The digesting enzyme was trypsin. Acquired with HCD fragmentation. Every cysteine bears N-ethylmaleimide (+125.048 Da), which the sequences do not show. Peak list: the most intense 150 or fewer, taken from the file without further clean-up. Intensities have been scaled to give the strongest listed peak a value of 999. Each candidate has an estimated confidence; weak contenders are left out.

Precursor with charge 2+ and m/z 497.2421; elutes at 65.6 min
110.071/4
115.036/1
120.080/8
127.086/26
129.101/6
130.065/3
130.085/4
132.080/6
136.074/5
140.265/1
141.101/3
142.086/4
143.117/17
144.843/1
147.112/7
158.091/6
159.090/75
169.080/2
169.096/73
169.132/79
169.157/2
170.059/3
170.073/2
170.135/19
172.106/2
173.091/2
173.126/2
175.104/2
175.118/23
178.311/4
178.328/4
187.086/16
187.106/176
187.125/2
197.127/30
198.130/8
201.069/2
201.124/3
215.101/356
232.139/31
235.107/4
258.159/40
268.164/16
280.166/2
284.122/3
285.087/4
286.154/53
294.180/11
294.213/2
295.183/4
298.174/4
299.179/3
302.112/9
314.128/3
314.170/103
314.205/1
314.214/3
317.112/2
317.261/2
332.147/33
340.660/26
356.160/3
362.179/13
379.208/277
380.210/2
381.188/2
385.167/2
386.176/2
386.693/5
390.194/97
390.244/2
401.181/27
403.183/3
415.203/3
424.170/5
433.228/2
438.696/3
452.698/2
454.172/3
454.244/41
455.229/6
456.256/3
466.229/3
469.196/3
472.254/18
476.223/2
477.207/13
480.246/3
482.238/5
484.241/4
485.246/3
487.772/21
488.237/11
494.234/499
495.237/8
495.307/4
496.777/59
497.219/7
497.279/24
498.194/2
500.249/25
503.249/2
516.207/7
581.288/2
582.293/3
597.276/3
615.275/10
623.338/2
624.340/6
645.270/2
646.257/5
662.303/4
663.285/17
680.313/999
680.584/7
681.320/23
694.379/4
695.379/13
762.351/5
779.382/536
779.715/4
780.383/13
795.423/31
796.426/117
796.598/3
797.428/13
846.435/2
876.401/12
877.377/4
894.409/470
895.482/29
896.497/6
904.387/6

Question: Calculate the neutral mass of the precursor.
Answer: (m/z − 1.00728) × 2 = 992.470 Da.

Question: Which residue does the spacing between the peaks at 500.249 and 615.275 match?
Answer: A gap of 115.026 fits aspartate (D), residue mass 115.027.

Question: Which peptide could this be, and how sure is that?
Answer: VDVWDFGR
Estimated probability: 0.99

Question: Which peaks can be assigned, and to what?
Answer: 680.31: y5, 779.38: y6, 494.23: y4, 894.41: y7, 215.10: b2, 379.21: y3, 187.11: a2, 314.17: b3, 390.19: y6++, 159.09: immonium W, 286.15: int. VW, 258.16: int. VW-CO, 332.15: y5-NH3++, 232.14: y2, 401.18: int. DVW, 340.66: y5++, 500.25: b4, 175.12: y1, 681.32: y5 isotope, 472.25: a4, 663.29: y5-NH3, 477.21: y4-NH3, 362.18: y3-NH3, 780.38: y6 isotope, 876.40: y7-H2O, 488.24: precursor-H2O++, 615.28: b5, 302.11: int. WD, 495.24: y4 isotope, 120.08: immonium F, 516.21: int. DVWD, 158.09: y1-NH3, 762.35: b6, 482.24: b4-H2O, 662.30: y5-H2O, 877.38: y7-NH3, 381.19: y6-H2O++, 476.22: y4-H2O, 380.21: y3 isotope

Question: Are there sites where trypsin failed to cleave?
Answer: None.

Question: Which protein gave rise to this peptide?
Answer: glutamate--tRNA ligase (Rt10032_c15g5580, A0A511KMG1, Rhodotorula toruloides), residues 437 to 444; it is shared, with other genes numbering 1.

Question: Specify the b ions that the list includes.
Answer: b2, b3, b4, b5 and b6.